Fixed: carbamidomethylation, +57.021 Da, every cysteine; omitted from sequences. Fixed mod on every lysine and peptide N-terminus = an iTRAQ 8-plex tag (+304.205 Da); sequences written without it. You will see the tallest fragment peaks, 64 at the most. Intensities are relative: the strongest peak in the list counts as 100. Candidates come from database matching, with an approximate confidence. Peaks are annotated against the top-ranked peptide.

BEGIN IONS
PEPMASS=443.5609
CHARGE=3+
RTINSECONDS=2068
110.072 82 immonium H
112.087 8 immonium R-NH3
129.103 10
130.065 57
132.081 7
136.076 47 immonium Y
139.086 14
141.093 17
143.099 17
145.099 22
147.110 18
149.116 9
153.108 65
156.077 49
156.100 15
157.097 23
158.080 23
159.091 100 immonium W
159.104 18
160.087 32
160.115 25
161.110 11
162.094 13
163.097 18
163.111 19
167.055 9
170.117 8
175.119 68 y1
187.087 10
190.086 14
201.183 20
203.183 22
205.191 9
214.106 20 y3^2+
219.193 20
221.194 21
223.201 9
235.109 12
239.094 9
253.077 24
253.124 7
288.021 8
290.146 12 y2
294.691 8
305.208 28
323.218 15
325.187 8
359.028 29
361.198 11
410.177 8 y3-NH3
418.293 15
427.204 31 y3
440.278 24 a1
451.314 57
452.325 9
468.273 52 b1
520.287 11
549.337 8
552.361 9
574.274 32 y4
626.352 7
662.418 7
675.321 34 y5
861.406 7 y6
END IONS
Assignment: YWTFHDR, 99%
Chemical formula: C56[13C]7H85N16[15N]O15
Precursor error: -0.6 ppm
Organism: Penaeus vannamei
Neutral mass: 1327.661 Da
Residues the ladder does not order: none

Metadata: In terms of species, the sample is from Penaeus vannamei. The sample: material: hepatopancreas; treatment: white spot syndrome virus infection; time: 12 h post infection. The peptides come from proteins digested with trypsin. The instrument used was Q Exactive HF.